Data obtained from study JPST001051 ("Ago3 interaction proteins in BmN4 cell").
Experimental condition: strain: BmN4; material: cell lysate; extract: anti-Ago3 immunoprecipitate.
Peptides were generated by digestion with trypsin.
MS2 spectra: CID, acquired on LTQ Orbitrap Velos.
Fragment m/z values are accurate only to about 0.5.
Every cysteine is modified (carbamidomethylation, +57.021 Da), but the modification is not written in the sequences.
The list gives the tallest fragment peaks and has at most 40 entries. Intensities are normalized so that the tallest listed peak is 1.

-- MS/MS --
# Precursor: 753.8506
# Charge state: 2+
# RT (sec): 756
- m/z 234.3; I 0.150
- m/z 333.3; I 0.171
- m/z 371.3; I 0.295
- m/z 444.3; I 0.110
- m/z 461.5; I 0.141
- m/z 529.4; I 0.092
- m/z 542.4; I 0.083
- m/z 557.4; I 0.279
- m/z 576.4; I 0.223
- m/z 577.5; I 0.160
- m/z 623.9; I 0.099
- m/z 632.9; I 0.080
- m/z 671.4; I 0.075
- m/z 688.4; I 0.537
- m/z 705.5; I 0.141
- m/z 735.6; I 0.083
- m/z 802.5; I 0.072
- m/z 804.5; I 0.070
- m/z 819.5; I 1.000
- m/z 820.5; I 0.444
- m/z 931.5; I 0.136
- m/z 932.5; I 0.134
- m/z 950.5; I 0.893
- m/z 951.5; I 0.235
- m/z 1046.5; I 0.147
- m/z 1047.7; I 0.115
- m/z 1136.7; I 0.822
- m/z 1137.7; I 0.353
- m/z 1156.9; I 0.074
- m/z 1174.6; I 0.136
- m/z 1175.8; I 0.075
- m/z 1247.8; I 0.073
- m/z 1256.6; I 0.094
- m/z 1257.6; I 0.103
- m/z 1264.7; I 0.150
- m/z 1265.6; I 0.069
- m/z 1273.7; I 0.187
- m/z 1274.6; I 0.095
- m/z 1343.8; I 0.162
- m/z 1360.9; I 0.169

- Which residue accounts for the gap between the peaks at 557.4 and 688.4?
  Observed difference: 131.0. Matching residue: methionine (M). Residue mass: 131.0.

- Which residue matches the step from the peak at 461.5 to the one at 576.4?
  Gap of 114.9 observed, consistent with residue mass 115.0 for aspartate (D).

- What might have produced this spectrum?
  LEQWMNEDQVSK (99%)

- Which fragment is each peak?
  y7 (819.5), y8 (950.5), y9 (1136.7), b5 (688.4), y7 iso1 (820.5), y9 iso1 (1137.7), b3 (371.3), b4 (557.4), y8 iso1 (951.5), y5 (576.4), b10 (1273.7), y3 (333.3), y2 (234.3), y10 (1264.7), b8 (1046.5), y6 (705.5), y4 (461.5), b9 (1174.6), b7 (931.5), y4-NH3 (444.3), y10-H2O 2+ (623.9), b10 iso1 (1274.6), b10-NH3 (1256.6), a4 (529.4), y10 2+ (632.9), b9 iso1 (1175.8), b5-NH3 (671.4), y10-NH3 (1247.8), y10 iso1 (1265.6)

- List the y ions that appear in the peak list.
  y2, y3, y4, y5, y6, y7, y8, y9 and y10.

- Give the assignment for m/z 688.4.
  Peak m/z 688.4 -> b5: the first 5 residues (LEQWM), charge 1+.

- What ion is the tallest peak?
  For m/z 819.5, the assignment is y7: the last 7 residues (NEDQVSK), charge 1+.